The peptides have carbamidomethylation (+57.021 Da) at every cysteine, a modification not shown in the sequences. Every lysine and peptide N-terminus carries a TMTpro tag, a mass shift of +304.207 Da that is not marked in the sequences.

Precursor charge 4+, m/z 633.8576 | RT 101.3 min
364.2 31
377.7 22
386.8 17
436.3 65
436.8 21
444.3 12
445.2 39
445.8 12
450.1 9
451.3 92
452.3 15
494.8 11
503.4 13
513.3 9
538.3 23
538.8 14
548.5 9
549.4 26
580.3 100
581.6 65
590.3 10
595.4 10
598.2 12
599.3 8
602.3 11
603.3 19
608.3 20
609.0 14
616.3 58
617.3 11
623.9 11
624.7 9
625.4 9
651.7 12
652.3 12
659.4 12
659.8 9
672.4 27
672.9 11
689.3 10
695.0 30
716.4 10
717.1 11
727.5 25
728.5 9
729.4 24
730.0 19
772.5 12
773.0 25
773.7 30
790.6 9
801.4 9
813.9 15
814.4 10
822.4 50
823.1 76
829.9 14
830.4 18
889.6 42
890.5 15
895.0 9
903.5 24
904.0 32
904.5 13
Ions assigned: {"y1": 451.3, "y2": 580.3, "y3": 727.5, "y3^2": 364.2, "y9^2": 608.3, "y11^2": 672.4, "y12^2": 729.4, "y13^2": 822.4, "b2": 503.4, "b3": 602.3, "b5": 790.6, "b6": 889.6, "b9^2": 623.9, "b10^2": 659.4, "b12^2": 716.4, "b13^2": 773.0, "b16^2": 904.0, "y1 M+1": 452.3, "y3 M+1": 728.5, "b6 M+1": 890.5}
Best match: VVVSTVWNGAGGIGGFFEK (near certain)
Modified residues: only the fixed ones; Molecular formula: C106[13C]14H184N24[15N]4O31; Calculated mass: 2531.4033 Da; Precursor error: -0.8 ppm; Matched intensity: 40%; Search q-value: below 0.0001; From protein: KanY protein (KY5_6795, A0A291QK33); Location: 105-123; Protein's organism: Streptomyces formicae; Observed mass: 2531.401 Da

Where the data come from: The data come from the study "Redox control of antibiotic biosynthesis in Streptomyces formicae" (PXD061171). Species of origin: Streptomyces formicae. The sample: material: whole-cell biomass; medium: SFM agar; time: 5 days growth. Proteolytic enzyme: trypsin. Spectra from Orbitrap Eclipse, fragmentation method CID. Fragments were measured at unit resolution, so match them within 0.5 m/z.